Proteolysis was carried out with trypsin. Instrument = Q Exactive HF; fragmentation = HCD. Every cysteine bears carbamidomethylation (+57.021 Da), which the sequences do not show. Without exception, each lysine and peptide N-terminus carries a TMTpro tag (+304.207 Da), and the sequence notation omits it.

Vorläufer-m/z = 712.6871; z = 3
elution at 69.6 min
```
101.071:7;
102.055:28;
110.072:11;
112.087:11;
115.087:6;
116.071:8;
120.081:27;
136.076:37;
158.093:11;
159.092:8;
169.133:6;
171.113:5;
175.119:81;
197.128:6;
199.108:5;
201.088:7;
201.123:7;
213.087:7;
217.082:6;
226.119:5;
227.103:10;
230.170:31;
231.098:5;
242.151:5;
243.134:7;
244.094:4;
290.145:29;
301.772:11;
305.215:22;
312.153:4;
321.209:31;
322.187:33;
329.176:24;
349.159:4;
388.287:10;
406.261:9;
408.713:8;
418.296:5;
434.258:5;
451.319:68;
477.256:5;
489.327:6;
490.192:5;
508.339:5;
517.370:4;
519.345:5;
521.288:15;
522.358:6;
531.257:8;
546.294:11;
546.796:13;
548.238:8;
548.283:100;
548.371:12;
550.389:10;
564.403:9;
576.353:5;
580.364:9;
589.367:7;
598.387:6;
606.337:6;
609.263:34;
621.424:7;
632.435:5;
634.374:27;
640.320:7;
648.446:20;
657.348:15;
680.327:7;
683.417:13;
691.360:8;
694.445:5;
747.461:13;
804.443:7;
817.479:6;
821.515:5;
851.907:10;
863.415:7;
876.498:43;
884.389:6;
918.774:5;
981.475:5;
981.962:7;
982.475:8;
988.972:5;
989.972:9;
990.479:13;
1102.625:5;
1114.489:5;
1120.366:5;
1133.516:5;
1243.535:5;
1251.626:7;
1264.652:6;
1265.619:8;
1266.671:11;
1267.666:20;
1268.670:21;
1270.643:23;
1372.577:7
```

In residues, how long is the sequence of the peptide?
It has 14 residues.

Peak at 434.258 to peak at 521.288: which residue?
They sit 87.030 apart, and that matches serine (S) (residue mass 87.032).

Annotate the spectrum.
175.119,y1 +R
657.348,y4 +YYR
329.176,y4^2
851.907,y13^2
434.258,b1 +E
521.288,b2 +S
634.374,b3 +L
747.461,b4 +L
876.498,b5 +E
981.475,b13^2
158.093,y1-NH3
477.256,y3-NH3
640.320,y4-NH3
884.389,y6-NH3
1114.489,y8-NH3
1243.535,y9-NH3
1372.577,y10-NH3
406.261,a1
102.055,imm E
112.087,imm R-NH3
136.076,imm Y
305.215,intact tag

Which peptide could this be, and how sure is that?
1. ESLLEETEEDYYRR | firm, 99%